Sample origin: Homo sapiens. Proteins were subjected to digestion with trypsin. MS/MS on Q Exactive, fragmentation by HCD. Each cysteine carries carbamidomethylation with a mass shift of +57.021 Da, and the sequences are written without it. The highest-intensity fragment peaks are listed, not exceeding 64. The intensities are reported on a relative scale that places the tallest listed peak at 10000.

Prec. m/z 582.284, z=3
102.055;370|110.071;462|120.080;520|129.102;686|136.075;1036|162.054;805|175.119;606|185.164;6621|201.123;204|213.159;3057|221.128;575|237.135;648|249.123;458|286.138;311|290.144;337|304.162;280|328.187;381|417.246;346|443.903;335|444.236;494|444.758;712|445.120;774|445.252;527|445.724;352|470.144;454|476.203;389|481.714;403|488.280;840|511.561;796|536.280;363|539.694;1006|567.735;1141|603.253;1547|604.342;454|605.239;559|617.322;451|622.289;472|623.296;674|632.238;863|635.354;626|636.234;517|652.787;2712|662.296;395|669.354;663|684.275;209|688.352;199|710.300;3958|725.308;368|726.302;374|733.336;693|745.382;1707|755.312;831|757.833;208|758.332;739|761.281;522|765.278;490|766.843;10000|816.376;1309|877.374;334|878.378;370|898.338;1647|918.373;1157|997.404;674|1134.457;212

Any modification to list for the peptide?
Nope.

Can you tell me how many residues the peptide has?
Peptide length = 14 residues.

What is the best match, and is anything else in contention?
LVLDVAHVHEHCCR - 0.99

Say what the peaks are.
- E immonium, 102.055
- H immonium, 110.071
- y1, 175.119
- a2, 185.164
- b2, 213.159
- int HV, 237.135
- int DVA, 286.138
- int VLD, 328.187
- y12^3+, 511.561
- y8^2+, 567.735
- y9^2+, 603.253
- y4, 632.238
- y10^2+, 652.787
- y11^2+, 710.300
- y12-18^2+, 757.833
- y12-17^2+, 758.332
- y5, 761.281
- y12^2+, 766.843
- y13^2+, 816.376
- y6, 898.338
- y7, 997.404
- y8, 1134.457